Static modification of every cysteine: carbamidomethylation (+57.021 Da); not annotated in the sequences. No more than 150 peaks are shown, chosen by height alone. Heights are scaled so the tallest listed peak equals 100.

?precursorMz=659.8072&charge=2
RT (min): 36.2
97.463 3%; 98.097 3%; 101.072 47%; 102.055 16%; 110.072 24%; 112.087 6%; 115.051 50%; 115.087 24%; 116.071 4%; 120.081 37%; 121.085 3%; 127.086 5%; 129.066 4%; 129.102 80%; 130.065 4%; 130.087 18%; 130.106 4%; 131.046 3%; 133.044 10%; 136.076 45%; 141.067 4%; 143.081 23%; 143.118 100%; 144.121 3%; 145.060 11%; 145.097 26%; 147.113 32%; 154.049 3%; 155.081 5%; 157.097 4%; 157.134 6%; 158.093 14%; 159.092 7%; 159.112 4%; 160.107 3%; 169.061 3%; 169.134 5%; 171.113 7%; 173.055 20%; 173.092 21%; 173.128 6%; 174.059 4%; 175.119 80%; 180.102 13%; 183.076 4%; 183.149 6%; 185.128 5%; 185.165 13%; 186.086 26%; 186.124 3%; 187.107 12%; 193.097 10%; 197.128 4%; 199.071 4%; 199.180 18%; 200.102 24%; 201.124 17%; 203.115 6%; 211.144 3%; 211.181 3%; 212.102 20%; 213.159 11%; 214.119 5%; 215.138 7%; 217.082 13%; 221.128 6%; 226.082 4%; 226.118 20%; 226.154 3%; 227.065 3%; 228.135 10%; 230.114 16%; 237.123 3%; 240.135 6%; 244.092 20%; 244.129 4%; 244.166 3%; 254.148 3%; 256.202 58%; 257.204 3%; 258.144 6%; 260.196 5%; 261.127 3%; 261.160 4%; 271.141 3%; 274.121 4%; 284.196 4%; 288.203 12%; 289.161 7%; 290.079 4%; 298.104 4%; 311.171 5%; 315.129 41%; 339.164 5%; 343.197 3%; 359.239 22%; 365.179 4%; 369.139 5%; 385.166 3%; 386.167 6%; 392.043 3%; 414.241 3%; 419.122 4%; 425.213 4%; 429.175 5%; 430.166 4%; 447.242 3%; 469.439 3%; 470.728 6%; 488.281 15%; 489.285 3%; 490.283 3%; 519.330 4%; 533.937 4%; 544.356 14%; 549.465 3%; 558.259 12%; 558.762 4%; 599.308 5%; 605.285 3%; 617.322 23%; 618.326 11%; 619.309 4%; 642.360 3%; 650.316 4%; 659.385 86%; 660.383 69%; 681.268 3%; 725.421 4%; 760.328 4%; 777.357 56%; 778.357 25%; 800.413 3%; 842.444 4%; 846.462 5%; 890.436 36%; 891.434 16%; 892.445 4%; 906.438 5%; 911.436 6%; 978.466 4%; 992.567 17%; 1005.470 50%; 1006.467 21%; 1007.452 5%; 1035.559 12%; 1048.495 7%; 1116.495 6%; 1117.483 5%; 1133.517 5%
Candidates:
  [Carbamyl]-AAQDLCEEALR: 0.99
Modifications: carbamylation on the N-terminus
Elemental formula: C52H87N17O21S
Calculated mass: 1317.5983 Da
Precursor mass error: +1.2 ppm
Share of listed intensity explained: 33%
Cleavages seen: 10 of 10
Protein: Pre-mRNA-processing factor 6 (PRPF6, O94906)
Position in protein: 693-703
Species: Homo sapiens
Neutral mass: 1317.600 Da
Stretches of unproven order: none
Fragment ions: 101.072 imm. Q, 102.055 imm. E, 112.087 imm. R-NH3, 115.051 b1, 133.044 imm. C(cam), 158.093 a2, 175.119 y1, 186.086 b2, 288.203 y2, 315.129 int(AQD), 359.239 y3, 419.122 int(CEE), 429.175 b4, 488.281 y4, 489.285 y4 M+1, 558.259 y9-H2O^2, 558.762 y9-H2O^2 M+1, 599.308 y5-H2O, 617.322 y5, 618.326 y5 M+1, 760.328 y6-NH3, 777.357 y6, 778.357 y6 M+1, 890.436 y7, 891.434 y7 M+1, 892.445 y7 M+2, 1005.470 y8, 1006.467 y8 M+1, 1116.495 y9-NH3, 1133.517 y9

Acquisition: The sample under study is from Homo sapiens. Sample details: material: lung tissue; clinical group: lung squamous cell carcinoma tumor; method: label-free LC-MS/MS, Q Exactive, basic reversed-phase fractionation; fraction: bRPLC fraction 11. Enzymatic digestion was performed using trypsin. Fragmentation: HCD.